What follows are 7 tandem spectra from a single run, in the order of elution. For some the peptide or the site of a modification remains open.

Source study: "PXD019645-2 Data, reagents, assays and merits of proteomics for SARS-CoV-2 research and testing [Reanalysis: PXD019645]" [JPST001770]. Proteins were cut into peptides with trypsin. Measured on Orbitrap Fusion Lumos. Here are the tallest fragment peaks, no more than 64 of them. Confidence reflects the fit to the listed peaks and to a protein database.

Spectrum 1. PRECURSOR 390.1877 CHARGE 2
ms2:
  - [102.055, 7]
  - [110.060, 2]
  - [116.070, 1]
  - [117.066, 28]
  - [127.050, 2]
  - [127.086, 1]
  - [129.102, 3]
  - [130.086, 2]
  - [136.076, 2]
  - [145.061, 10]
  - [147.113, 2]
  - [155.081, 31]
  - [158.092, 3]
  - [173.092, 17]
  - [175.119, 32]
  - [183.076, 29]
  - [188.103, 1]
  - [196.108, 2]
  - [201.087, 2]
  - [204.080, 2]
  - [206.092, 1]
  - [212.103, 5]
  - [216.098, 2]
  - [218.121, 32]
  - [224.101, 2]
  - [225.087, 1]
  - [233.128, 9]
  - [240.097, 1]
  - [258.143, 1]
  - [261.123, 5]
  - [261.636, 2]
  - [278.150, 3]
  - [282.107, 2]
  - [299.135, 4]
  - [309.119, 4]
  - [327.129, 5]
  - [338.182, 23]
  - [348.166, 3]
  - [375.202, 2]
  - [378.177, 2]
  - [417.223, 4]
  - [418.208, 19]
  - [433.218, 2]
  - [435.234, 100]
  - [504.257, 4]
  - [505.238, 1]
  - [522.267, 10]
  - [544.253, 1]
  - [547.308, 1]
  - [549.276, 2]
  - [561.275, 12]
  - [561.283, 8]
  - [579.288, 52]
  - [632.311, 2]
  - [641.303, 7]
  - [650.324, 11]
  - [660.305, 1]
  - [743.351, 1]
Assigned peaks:
mz,ion
175.119,y1
338.182,y2
435.234,y3
522.267,y4
261.636,y4^2
579.288,y5
650.324,y6
201.087,b2
158.092,y1-NH3
417.223,y3-H2O
418.208,y3-NH3
504.257,y4-H2O
505.238,y4-NH3
561.275,y5-H2O
632.311,y6-H2O
183.076,b2-H2O
240.097,b3-H2O
327.129,b4-H2O
102.055,a1
173.092,a2
117.066,int GS-CO
127.050,int GS-H2O
145.061,int GS
216.098,int AGS
233.128,int PY-CO
261.123,int PY
136.076,immonium Y
Candidate sequences:
1) EAGSPYR - very high
Matched intensity: 75%; Neutral mass: 778.361 Da

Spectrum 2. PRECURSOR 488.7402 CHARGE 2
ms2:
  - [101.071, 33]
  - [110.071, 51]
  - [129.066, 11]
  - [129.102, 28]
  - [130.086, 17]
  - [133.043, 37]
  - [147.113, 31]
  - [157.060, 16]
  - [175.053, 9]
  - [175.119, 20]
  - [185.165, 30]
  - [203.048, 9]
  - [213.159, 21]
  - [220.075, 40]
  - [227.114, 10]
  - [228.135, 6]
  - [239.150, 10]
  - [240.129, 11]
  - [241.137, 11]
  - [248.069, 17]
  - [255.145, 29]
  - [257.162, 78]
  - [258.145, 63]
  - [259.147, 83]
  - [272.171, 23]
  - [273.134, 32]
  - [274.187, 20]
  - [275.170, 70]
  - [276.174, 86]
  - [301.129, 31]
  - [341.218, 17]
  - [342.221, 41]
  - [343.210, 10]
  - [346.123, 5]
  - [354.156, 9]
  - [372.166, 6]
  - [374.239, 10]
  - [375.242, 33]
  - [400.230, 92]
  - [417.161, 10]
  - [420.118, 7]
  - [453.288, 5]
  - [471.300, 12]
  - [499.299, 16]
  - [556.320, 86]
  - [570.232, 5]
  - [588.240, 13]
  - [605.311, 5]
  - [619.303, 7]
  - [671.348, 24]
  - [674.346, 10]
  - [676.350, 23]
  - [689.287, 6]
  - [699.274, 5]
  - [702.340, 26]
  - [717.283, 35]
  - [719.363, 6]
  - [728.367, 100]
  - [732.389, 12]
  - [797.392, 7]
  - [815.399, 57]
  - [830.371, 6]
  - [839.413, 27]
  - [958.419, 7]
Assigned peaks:
mz,ion
147.113,y1
605.311,y5
676.350,y6
839.413,y7
301.129,b2
372.166,b3
588.240,b5
717.283,b6
830.371,b7
129.102,y1-H2O
130.086,y1-NH3
354.156,b3-H2O
570.232,b5-H2O
699.274,b6-H2O
273.134,a2
689.287,a6
110.071,immonium H
Candidate sequences:
1) HYASEEIK - very high
Matched intensity: 20%; Neutral mass: 975.466 Da

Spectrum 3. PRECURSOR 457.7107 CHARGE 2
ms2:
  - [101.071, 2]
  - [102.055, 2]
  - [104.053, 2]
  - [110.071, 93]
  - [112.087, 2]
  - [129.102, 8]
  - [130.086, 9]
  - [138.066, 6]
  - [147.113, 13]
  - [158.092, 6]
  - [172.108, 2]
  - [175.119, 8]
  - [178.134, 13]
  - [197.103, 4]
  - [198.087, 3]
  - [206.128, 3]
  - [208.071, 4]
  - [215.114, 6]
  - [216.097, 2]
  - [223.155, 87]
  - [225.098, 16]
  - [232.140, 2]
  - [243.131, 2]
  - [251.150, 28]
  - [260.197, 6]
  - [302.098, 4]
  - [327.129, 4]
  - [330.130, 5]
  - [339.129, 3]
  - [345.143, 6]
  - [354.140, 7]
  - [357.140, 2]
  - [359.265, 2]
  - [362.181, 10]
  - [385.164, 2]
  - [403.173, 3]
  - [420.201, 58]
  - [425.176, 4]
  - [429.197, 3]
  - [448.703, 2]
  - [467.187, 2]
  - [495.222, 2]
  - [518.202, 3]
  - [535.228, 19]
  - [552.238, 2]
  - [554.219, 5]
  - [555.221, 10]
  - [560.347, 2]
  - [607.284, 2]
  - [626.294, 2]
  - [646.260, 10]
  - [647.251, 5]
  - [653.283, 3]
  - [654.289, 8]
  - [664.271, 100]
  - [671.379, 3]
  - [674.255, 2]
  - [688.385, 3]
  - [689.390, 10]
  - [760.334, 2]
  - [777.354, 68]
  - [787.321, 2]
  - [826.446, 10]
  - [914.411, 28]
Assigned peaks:
mz,ion
175.119,y1
232.140,y2
420.201,y4
535.228,y5
664.271,y6
777.354,y7
251.150,b2
495.222,b4
552.238,b5
158.092,y1-NH3
215.114,y2-NH3
403.173,y4-NH3
518.202,y5-NH3
646.260,y6-H2O
760.334,y7-NH3
362.181,b3-H2O
223.155,a2
448.703,prec-H2O^2
914.411,prec
243.131,int IE
302.098,int EDG
102.055,immonium E
104.053,immonium M
110.071,immonium H
112.087,immonium R-NH3
Candidate sequences:
1) HIEDGMGR - very high
Matched intensity: 74%; Neutral mass: 913.407 Da

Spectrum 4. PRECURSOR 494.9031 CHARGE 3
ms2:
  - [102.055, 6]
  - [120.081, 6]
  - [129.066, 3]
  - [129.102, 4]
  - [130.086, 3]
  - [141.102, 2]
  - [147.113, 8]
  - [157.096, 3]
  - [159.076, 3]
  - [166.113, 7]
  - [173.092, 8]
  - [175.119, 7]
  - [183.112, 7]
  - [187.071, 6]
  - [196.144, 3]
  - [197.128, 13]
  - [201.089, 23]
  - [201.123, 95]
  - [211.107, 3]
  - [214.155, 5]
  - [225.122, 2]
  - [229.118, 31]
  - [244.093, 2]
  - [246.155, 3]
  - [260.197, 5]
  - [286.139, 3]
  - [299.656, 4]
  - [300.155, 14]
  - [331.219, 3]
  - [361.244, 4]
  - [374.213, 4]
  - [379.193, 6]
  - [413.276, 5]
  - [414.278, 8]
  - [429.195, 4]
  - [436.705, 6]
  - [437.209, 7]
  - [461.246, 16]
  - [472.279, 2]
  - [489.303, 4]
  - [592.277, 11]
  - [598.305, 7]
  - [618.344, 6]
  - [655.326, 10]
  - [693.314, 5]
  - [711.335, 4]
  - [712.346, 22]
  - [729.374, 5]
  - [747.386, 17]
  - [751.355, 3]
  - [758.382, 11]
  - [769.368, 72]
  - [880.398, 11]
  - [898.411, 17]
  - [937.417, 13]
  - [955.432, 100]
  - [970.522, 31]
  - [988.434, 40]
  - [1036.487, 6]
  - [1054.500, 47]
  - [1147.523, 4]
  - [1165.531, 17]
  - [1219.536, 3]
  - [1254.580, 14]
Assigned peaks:
mz,ion
175.119,y1
246.155,y2
374.213,y3
461.246,y4
598.305,y5
299.656,y5^2
655.326,y6
712.346,y7
769.368,y8
898.411,y9
955.432,y10
1054.500,y11
592.277,y12^2
1254.580,y13
229.118,b2
300.155,b3
429.195,b4
751.355,y8-H2O
880.398,y9-H2O
937.417,y10-H2O
1036.487,y11-H2O
1165.531,y12-H2O
211.107,b2-H2O
1219.536,b13-H2O
201.123,a2
129.102,int VG-CO
157.096,int VG
159.076,int GE-CO
173.092,int AE-CO
187.071,int GE
201.089,int AE
244.093,int GEG
286.139,int EVG
102.055,immonium E
Candidate sequences:
1) DLAEVGEGGGHSQAR - very high
Matched intensity: 72%; Neutral mass: 1481.687 Da

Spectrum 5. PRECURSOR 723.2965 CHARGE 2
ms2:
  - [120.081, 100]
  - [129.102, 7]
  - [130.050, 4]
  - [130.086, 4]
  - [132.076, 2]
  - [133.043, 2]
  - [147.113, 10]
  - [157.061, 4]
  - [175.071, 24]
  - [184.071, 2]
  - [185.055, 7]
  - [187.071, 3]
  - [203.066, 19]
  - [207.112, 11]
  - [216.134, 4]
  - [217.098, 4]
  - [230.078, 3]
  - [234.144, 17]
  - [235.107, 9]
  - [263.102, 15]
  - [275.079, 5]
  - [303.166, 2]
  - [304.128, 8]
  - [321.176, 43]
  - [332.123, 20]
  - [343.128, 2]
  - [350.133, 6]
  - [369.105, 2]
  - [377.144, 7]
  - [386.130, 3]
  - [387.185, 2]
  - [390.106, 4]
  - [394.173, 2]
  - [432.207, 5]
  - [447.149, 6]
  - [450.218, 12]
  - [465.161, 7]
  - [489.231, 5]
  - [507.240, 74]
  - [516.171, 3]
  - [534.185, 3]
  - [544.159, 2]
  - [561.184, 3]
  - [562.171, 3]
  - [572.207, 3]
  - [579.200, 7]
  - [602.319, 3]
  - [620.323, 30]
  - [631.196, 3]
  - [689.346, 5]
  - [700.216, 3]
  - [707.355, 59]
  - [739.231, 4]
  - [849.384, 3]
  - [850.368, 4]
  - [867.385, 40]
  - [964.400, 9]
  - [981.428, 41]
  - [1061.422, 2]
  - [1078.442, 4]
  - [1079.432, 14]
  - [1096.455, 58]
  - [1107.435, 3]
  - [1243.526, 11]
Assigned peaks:
mz,ion
147.113,y1
234.144,y2
321.176,y3
450.218,y4
507.240,y5
620.323,y6
707.355,y7
867.385,y8
981.428,y9
1096.455,y10
1243.526,y11
203.066,b2
350.133,b3
465.161,b4
579.200,b5
739.231,b6
129.102,y1-H2O
130.086,y1-NH3
216.134,y2-H2O
303.166,y3-H2O
432.207,y4-H2O
489.231,y5-H2O
602.319,y6-H2O
689.346,y7-H2O
964.400,y9-NH3
1078.442,y10-H2O
1079.432,y10-NH3
185.055,b2-H2O
332.123,b3-H2O
447.149,b4-H2O
562.171,b5-NH3
175.071,a2
187.071,int GE
207.112,int SF-CO
217.098,int SF-H2O
230.078,int DN
235.107,int SF
263.102,int FD
275.079,int NC[Carbamidomethyl]
377.144,int FDN
387.185,int SLGE
390.106,int DNC[Carbamidomethyl]
120.081,immonium F
133.043,immonium C(cam)
Candidate sequences:
1) DSFDNC[Carbamidomethyl]SLGESSK - very high
Matched intensity: 92%; Neutral mass: 1444.578 Da

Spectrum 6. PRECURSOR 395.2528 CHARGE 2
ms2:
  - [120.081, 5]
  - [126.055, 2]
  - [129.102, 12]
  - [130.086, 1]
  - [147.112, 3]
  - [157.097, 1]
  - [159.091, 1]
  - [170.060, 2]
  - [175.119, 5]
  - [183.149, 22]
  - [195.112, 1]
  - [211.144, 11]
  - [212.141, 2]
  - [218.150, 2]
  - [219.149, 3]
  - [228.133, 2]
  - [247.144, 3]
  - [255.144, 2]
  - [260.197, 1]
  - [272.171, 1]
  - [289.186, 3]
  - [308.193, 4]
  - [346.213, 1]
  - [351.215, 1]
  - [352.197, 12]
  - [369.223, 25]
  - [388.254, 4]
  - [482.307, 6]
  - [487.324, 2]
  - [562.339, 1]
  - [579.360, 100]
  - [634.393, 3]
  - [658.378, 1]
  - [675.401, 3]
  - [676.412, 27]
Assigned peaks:
mz,ion
175.119,y1
272.171,y2
369.223,y3
482.307,y4
579.360,y5
676.412,y6
211.144,b2
308.193,b3
255.144,y2-NH3
351.215,y3-H2O
352.197,y3-NH3
562.339,y5-NH3
183.149,a2
195.112,int PP
Candidate sequences:
1) LPPLPPR - moderate
2) LPPIPPR - very low
Leucine and isoleucine cannot be told apart here.
Neutral mass: 788.491 Da

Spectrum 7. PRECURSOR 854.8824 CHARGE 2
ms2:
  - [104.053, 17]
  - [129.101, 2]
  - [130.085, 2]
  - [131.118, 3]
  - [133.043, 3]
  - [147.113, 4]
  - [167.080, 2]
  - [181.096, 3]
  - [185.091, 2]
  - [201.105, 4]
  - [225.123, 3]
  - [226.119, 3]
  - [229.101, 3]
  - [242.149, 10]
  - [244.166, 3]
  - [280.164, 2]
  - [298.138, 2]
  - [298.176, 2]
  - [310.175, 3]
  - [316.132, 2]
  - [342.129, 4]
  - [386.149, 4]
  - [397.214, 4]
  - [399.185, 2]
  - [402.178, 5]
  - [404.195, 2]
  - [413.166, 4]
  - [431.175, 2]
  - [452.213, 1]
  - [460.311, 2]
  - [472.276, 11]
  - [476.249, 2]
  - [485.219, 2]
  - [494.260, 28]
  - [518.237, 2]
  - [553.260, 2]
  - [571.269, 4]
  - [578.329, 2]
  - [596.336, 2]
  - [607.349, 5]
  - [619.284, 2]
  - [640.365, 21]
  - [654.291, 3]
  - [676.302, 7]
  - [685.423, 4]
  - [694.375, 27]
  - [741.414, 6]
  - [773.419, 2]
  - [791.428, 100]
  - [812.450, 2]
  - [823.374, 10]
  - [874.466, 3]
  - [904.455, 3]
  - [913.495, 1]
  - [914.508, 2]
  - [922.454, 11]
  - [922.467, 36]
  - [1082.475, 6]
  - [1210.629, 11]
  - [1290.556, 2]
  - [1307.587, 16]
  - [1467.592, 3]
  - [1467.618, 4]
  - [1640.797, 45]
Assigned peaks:
mz,ion
147.113,y1
244.166,y2
404.195,y3
518.237,y4
619.284,y5
676.302,y6
823.374,y7
922.454,y8
1082.475,y9
1307.587,y11
654.291,y11^2
1467.618,y12
242.149,b2
402.178,b3
129.101,y1-H2O
130.085,y1-NH3
1290.556,y11-NH3
225.123,b2-NH3
133.043,immonium C(cam)
Candidate sequences:
1) LQC[Carbamidomethyl]PQC[Carbamidomethyl]VFGTNC[Carbamidomethyl]PK - very high
Matched intensity: 20%; Neutral mass: 1707.750 Da